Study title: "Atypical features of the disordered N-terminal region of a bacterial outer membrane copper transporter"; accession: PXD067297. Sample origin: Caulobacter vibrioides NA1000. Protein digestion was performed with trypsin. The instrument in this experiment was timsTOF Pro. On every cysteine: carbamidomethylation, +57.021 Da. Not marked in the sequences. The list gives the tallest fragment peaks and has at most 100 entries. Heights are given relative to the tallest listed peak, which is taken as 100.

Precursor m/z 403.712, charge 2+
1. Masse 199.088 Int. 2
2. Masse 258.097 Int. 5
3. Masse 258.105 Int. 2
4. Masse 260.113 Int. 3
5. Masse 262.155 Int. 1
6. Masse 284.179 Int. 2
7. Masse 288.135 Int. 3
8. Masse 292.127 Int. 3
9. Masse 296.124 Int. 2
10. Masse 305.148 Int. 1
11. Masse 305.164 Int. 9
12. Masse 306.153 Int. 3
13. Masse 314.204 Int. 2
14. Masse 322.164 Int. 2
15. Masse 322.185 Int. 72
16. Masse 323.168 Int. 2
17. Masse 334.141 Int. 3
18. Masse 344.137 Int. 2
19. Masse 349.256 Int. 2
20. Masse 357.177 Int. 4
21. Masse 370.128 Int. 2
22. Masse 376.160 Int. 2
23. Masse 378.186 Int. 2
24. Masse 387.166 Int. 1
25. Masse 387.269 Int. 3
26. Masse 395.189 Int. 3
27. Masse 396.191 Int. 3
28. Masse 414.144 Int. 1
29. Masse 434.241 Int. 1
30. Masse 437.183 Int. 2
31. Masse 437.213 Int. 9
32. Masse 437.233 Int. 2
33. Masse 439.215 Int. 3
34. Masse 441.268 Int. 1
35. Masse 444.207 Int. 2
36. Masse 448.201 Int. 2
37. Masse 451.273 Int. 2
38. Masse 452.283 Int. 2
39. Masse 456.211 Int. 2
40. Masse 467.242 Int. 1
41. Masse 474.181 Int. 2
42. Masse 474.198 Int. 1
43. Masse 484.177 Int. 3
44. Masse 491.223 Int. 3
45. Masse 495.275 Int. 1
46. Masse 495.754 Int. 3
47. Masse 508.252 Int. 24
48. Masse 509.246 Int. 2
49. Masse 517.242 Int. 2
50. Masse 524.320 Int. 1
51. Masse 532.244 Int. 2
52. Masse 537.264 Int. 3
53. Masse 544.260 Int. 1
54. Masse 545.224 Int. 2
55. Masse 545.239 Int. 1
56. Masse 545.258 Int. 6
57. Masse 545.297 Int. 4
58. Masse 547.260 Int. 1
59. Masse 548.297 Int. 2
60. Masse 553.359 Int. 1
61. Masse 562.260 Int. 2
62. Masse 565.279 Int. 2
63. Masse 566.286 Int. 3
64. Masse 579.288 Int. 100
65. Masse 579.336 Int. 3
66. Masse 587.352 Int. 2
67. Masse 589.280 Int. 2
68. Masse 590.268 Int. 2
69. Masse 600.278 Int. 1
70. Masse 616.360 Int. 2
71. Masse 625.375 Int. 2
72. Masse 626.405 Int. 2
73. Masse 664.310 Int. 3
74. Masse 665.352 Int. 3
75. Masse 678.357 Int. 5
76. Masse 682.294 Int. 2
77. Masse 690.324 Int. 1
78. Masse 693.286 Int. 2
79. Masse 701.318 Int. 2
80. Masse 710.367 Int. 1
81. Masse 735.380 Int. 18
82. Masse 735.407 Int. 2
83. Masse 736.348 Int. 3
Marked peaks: 322.185 (y2); 437.213 (y3); 508.252 (y4); 579.288 (y5); 678.357 (y6); 735.380 (y7); 305.164 (y2-NH3); 491.223 (y4-NH3); 562.260 (y5-NH3); 334.141 (int ADF); 357.177 (int VAAD)
Candidate: AGVAADFR
Confidence in the match: 99%
Modified residues: none; Monoisotopic mass: 805.4083 Da; Bond coverage: 6 of 7; Protein match: PD-(D/E)xK nuclease protein (CCNA_03008, A0A0H3CAI3); Taxon: Caulobacter vibrioides